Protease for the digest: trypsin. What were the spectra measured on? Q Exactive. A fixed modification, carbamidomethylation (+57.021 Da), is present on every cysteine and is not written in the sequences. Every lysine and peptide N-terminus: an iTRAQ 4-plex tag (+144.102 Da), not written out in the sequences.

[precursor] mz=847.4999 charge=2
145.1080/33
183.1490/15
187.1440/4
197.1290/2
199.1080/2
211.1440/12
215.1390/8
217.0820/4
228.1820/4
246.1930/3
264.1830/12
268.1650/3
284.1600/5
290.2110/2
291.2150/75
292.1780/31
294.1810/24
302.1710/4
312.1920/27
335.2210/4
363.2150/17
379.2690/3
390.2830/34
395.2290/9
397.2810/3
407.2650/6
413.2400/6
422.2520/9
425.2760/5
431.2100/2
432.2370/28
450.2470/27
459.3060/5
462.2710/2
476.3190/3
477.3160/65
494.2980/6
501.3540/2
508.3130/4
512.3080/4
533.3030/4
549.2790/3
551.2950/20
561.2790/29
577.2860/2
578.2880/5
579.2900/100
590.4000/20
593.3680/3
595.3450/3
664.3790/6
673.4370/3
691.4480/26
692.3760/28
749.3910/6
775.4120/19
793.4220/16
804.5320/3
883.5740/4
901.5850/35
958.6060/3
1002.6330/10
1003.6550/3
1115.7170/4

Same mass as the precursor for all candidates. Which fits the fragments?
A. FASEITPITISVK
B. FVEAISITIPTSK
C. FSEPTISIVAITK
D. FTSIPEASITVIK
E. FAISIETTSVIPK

FASEITPITISVK, choice A. The number of matched b and y ions is 15 for A, 2 for B, 2 for C, 3 for D and 4 for E.

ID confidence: 0.99
Assigned peaks:
whole tag	145.1080
internal PI-CO	183.1490
internal IT-CO	187.1440
internal IT-H2O	197.1290
internal TP	199.1080
internal PI	211.1440
internal IT	215.1390
internal SE	217.0820
a1	264.1830
internal TIS-H2O	284.1600
y1	291.2150
b1	292.1780
internal ITP-H2O	294.1810
internal TIS	302.1710
internal ITP	312.1920
a2	335.2210
b2	363.2150
y2	390.2830
internal TPIT	413.2400
a3	422.2520
internal ITPI	425.2760
b3-H2O	432.2370
b3	450.2470
y3-H2O	459.3060
y3	477.3160
internal PITIS	512.3080
a4	551.2950
b4-H2O	561.2790
b4	579.2900
y4	590.4000
a5	664.3790
y5-H2O	673.4370
y5	691.4480
b5	692.3760
b6-H2O	775.4120
b6	793.4220
y6	804.5320
y7-H2O	883.5740
y7	901.5850
y8	1002.6330
y9	1115.7170